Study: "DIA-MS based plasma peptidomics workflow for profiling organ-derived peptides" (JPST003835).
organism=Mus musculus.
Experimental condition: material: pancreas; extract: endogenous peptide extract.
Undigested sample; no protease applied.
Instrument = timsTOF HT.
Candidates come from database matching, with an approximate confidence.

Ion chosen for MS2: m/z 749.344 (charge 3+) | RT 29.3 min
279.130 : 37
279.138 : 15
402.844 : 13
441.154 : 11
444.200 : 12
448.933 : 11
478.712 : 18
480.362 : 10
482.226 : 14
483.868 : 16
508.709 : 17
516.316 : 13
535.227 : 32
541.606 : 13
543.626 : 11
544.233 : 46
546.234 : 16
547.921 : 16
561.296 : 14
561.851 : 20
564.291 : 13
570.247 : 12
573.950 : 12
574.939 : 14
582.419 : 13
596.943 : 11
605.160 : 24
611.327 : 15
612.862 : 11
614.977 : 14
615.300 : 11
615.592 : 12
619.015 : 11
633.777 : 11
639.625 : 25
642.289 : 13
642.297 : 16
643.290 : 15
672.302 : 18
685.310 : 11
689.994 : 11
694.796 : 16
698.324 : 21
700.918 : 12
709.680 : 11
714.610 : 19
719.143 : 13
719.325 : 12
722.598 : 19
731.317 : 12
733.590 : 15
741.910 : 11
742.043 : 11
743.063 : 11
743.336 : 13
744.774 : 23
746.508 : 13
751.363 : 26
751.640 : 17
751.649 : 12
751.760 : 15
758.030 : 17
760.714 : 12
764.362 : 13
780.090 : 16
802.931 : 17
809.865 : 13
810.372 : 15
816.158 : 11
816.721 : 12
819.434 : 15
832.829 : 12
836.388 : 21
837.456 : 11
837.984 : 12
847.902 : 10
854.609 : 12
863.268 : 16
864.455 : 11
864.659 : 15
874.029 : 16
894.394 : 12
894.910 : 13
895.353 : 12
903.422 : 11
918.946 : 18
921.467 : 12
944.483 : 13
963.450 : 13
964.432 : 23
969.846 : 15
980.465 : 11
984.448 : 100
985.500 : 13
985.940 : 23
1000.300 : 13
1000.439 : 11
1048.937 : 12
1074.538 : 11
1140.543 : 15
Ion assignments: y2 at 279.130, y7^2 at 482.226, b11-H2O^2 at 535.227, b11^2 at 544.233, b13-NH3^2 at 633.777, b13^2 at 642.297, y11-NH3^2 at 672.302, PTHWY internal at 685.310, b7 at 698.324, precursor-H2O^3 at 743.336, b16^2 at 809.865, b16^2 iso1 at 810.372, b17-NH3^2 at 894.394, y7 at 963.450, b18^2 at 984.448, b10 at 1000.439
Possible peptides:
  ARSGDPNMGNSPVPTHWYPY (prob. 90%)
Elemental formula: C100H140N28O30S
Calculated mass: 2245.0011 Da
Intensity explained: 24%
From protein: Bile salt-activated lipase (Cel, Q64285)
Location: 492-511
Species: Mus musculus
Order not fixed by the main ion series: A1-N7, M8-N10, P12-V13, P14-H16, W17-Y18, P19-Y20